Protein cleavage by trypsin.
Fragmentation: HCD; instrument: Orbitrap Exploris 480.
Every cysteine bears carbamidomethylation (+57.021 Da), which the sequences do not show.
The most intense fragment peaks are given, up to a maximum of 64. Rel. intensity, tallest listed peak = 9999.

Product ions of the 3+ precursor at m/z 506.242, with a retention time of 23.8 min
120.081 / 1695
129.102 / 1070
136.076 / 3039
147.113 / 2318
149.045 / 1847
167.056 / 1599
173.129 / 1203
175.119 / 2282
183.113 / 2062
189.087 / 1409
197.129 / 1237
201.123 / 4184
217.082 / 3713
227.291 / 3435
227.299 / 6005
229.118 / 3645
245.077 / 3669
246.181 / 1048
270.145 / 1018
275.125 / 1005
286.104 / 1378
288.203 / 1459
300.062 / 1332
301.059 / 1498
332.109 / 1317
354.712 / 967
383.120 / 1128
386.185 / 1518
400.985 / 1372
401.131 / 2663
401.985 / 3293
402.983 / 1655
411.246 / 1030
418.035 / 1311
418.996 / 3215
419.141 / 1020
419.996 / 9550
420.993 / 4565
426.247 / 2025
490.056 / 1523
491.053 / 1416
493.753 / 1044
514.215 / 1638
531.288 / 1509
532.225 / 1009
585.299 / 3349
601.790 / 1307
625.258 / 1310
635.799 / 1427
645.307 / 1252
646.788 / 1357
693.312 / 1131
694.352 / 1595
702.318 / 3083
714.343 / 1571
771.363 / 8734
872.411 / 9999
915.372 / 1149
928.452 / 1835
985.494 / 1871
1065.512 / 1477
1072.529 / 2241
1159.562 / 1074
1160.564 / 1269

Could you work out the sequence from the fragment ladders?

From precursor m/z 506.242 and charge 3+, the neutral mass comes to 1515.704 Da.

y series, C-terminal residue first, counted from water plus a proton (19.018):
y1 147.113: +128.095 = K
y2 246.181: +99.068 = V
y ion 585.299: +339.118 = residues not identified by this step
y ion 714.343: +129.044 = E
y ion 771.363: +57.020 = G
y ion 872.411: +101.048 = T
y ion 985.494: +113.083 = L/I
y ion 1072.529: +87.035 = S
y ion 1159.562: +87.033 = S
From the end of the y ladder to the whole peptide (MH+): 357.15 = residues not identified by this step

b ladder, starting at 1.007 for a proton, read from the N-terminus:
b2 229.118: +228.111 = a gap consistent with D + L/I, or E + V, or M + P
b ion 532.225: +303.107 = residues not identified by this step
b ion 645.307: +113.082 = L/I

Given the precursor mass, the b ion at 229.118 and the y ion at 1159.562 break bonds that are 129.04 apart: E

That gives [228.111 Da]ESSLTGE[339.118 Da]VK; these steps do not settle the rest. Any L could be I.

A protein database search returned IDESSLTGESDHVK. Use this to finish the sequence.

ID weighs 228.111, for the gap of 228.111.
SDH weighs 339.118, for the gap of 339.118.
Whole peptide: calculated 1515.705 Da, measured 1515.704.

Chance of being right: 99%
Annotation:
129.10: y(1)-H2O
147.11: y(1)
201.12: a(2)
229.12: b(2)
246.18: y(2)
332.11: int(DES)
386.19: y(7)++
419.14: int(DESS)
514.22: b(5)-H2O
532.23: b(5)
585.30: y(5)
635.80: y(12)-H2O++
645.31: b(6)
693.31: y(13)-H2O++
702.32: y(13)++
714.34: y(6)
771.36: y(7)
872.41: y(8)
985.49: y(9)
1072.53: y(10)
1159.56: y(11)
1160.56: y(11) isotope